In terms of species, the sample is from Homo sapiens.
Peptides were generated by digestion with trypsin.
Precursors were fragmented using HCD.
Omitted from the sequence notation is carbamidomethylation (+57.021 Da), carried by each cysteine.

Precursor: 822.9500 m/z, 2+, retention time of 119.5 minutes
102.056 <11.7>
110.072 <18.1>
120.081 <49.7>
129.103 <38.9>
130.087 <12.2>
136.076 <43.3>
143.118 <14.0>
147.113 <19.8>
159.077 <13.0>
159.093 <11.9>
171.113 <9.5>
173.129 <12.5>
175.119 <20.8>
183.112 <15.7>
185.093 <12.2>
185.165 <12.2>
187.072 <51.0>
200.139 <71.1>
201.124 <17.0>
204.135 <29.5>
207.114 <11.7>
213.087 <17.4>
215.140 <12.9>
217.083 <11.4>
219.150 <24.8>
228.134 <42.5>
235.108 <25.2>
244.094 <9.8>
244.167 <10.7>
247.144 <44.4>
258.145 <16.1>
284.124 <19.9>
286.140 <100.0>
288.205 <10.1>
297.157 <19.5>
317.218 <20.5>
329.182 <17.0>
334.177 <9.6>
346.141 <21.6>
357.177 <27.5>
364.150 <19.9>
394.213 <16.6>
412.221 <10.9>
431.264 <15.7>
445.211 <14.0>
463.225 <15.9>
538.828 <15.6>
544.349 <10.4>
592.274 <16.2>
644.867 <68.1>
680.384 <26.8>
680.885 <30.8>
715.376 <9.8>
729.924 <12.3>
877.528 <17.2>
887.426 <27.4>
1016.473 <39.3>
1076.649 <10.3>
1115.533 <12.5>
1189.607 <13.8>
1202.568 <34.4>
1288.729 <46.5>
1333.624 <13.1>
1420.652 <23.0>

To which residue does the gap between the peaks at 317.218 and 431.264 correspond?
A gap of 114.046 fits asparagine (N), residue mass 114.043.

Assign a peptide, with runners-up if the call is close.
{"GEVAPDAKSFVLNLGK": 0.99}

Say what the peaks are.
b_3 286.140, y_12^2+ 644.867, b_2 187.072, imm F 120.081, y_12 1288.729, y_1-H2O 129.103, y_13^2+ M+1 680.885, y_2 204.135, b_4 357.177, y_13^2+ 680.384, y_3 317.218, int. APD 284.124, y_1 147.113, y_8 877.528, a_4 329.182, a_3 258.145, y_4 431.264, y_10^2+ 538.828, a_2 159.077, y_14^2+ 729.924, y_1-NH3 130.087, imm E 102.056, int. PDAK 412.221, y_5 544.349, y_10 1076.649, int. SFV 334.177

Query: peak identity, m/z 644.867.
The peak at m/z 644.867 is y_12^2+: the last 12 residues (PDAKSFVLNLGK), charge 2+.